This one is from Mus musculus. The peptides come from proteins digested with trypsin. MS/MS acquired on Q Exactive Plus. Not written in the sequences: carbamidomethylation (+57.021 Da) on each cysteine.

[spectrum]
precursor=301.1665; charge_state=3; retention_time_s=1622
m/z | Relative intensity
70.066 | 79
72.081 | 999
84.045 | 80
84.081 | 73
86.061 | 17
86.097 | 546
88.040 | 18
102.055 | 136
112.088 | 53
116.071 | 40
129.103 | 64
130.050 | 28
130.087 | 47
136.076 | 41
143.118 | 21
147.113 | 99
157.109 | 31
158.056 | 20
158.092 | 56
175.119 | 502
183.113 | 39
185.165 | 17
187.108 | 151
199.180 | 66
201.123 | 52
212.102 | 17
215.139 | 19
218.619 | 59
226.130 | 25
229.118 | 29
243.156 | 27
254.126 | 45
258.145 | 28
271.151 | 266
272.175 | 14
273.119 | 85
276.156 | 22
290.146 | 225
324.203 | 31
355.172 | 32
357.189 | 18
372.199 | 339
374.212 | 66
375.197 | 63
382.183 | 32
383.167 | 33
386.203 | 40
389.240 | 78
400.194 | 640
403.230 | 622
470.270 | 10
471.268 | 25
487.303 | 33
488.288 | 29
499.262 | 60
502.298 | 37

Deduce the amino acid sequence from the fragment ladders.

Given a precursor m/z of 301.1665 and a charge of 3+, the neutral mass equals 900.478 Da.

y series | from C-terminus | start H2O + H+ (19.018):
y1 175.119: +156.101 = R
y2 290.146: +115.027 = D
y3 403.230: +113.084 = L/I
y4 502.298: +99.068 = V
Difference between MH+ and the last y ion: 399.19 = a gap (residues unknown)

b series read N-terminus first; origin at a proton (1.007):
b2 271.151: +270.144 = a gap that fits N + R (order open)
b3 400.194: +129.043 = E
b4 499.262: +99.068 = V
Mass difference, last b ion to MH+ minus H2O: 384.21 = a gap (residues unknown)

Result: [270.144 Da]EVLDR, incomplete where a mass is shown. Leu and Ile weigh the same, so both are written L.

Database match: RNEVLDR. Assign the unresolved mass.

270.144: RN, 270.144 by calculation
Its calculated mass is 900.478 Da, and the precursor gives 900.478.

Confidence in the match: near certain
Peaks accounted for:
72.081 imm V
84.045 imm E-H2O
86.097 imm L/I
88.040 imm D
102.055 imm E
112.088 imm R-NH3
157.109 y1-H2O
158.092 y1-NH3
175.119 y1
201.123 EV-CO internal
229.118 EV internal
243.156 a2
254.126 b2-NH3
271.151 b2
273.119 y2-NH3
290.146 y2
372.199 a3
382.183 b3-H2O
383.167 b3-NH3
386.203 y3-NH3
400.194 b3
403.230 y3
471.268 a4
499.262 b4
502.298 y4